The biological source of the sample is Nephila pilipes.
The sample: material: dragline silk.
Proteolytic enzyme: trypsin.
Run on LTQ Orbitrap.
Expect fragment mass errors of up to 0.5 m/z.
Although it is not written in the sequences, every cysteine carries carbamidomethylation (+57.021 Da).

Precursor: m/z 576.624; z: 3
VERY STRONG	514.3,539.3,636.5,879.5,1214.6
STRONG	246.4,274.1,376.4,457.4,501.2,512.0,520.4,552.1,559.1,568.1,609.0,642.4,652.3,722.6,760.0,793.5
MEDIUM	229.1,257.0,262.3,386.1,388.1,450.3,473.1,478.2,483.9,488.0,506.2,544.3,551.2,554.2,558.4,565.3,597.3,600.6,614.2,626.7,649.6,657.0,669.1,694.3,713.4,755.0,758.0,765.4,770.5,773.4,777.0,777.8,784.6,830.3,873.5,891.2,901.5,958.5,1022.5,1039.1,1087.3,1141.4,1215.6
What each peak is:
514.3  y5
636.5  b16^2
1214.6  b15
457.4  y4
722.6  y16^2
642.4  y6
552.1  y11^2
609.0  y13^2
793.5  y18^2
773.4  b10
229.1  y4^2
901.5  b12
777.8  b19^2
713.4  b18^2
478.2  y10^2
830.3  b11
694.3  y15^2
770.5  y7
958.5  b13
758.0  y17^2
1215.6  b15 M+1
Likeliest peptide: AAAAGGLGGFGAGQQGPGQR (0.99)
PTMs: none; Theoretical neutral mass: 1726.8499 Da; Matched intensity: 38%; Bond coverage: 15 of 19; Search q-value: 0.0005; Neutral mass: 1726.850 Da; Stretches of unproven order: G6-L7, P17-G18